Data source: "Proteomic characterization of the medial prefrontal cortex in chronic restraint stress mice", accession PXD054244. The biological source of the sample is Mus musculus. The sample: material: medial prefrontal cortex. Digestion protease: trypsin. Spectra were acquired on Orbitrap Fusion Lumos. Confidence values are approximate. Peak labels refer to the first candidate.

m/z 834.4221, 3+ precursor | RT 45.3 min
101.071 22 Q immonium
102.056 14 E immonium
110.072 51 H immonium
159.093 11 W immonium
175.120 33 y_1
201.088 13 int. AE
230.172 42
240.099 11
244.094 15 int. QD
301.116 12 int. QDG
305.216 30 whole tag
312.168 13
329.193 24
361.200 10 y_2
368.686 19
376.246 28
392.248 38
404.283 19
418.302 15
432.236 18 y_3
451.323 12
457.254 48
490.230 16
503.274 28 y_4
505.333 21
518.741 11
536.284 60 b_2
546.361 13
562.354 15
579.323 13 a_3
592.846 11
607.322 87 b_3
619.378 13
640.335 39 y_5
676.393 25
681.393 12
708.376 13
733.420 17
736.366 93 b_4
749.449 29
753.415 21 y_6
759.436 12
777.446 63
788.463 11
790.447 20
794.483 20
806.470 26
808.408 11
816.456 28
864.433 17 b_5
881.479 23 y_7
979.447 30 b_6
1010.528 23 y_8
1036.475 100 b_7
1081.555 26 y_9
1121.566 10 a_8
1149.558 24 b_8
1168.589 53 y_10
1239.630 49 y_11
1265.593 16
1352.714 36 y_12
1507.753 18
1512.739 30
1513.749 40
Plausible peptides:
* (+304.21)-AC(+57.02)AEQDGILASAEQLHAAWR - 99%
Modifications: a TMTpro tag on the N-terminus and carbamidomethylation on C2
Intensity explained: 56%
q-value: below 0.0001
Organism: Mus musculus
Order not fixed by the main ion series: A1-C2